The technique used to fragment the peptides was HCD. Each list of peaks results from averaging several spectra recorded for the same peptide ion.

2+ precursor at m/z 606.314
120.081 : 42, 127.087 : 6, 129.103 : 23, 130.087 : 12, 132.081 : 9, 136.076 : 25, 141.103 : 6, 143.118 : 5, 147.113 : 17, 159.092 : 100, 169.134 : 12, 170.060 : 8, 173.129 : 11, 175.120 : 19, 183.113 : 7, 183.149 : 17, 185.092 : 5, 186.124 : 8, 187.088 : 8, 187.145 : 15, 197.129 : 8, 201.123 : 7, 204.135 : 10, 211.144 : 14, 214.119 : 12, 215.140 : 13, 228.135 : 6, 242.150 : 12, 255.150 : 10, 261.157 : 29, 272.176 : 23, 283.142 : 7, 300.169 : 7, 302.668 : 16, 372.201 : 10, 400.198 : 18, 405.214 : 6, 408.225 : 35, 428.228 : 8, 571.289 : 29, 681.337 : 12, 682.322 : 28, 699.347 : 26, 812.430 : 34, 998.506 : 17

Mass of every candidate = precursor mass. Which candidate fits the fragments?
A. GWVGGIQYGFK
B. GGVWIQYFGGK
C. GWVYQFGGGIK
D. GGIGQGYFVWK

(B)

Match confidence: high
Matched peaks: 159.092 Imm-W | 120.081 Imm-F | 408.225 y4 | 812.430 y7 | 571.289 y5 | 261.157 y3 | 682.322 y6-NH3 | 699.347 y6 | 136.076 Imm-Y | 129.103 y1-H2O | 272.176 int WI-CO | 400.198 b4 | 998.506 y8 | 147.113 y1 | 242.150 int IQ | 214.119 b3 | 130.087 y1-NH3 | 372.201 a4 | 204.135 y2 | 186.124 a3 | 428.228 int WIQ | 300.169 int WI | 405.214 int IQY